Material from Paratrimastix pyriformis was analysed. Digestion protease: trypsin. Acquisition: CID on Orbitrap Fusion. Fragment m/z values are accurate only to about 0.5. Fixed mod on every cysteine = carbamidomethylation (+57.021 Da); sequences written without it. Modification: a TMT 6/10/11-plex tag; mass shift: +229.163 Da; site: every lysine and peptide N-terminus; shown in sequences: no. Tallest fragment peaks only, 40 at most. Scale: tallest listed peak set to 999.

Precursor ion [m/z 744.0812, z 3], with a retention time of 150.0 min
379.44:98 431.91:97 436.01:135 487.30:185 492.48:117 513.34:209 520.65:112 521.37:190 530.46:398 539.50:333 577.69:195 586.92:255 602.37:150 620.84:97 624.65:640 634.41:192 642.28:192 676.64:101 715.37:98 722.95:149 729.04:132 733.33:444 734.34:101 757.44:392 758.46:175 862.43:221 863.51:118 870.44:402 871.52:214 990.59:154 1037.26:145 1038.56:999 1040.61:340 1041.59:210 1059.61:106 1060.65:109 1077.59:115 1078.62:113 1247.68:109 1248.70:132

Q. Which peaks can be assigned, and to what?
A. [(1038.56, "b14²⁺"), (624.65, "b9²⁺"), (733.33, "b4"), (870.44, "y5"), (530.46, "b7-H2O²⁺"), (757.44, "y4"), (1040.61, "y7"), (539.50, "b7²⁺"), (586.92, "b8-H2O²⁺"), (862.43, "b5"), (871.52, "y5 isotope"), (1041.59, "y7 isotope"), (513.34, "y2"), (577.69, "y8²⁺"), (634.41, "b3"), (642.28, "y3"), (487.30, "b2"), (758.46, "y4 isotope"), (990.59, "b6"), (436.01, "y5²⁺"), (863.51, "b5 isotope"), (492.48, "y6²⁺"), (1077.59, "b7"), (1247.68, "b9"), (734.34, "b4 isotope"), (715.37, "b4-H2O"), (379.44, "y4²⁺ or y8-H2O³⁺"), (431.91, "b5²⁺"), (620.84, "y9²⁺")]

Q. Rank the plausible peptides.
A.
* WAFVEQSLGLLDEKH, near certain

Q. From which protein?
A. Uncharacterized protein (PAPYR_4978, A0ABQ8UIW8), residues 210 to 224.

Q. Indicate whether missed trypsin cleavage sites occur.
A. Missed cleavages: 1; C-terminal to K14.

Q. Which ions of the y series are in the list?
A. y2, y3, y4, y5, y6, y7, y8 and y9.

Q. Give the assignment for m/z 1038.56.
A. The peak at m/z 1038.56 belongs to b14²⁺, i.e. the first 14 residues (WAFVEQSLGLLDEK), charge 2+.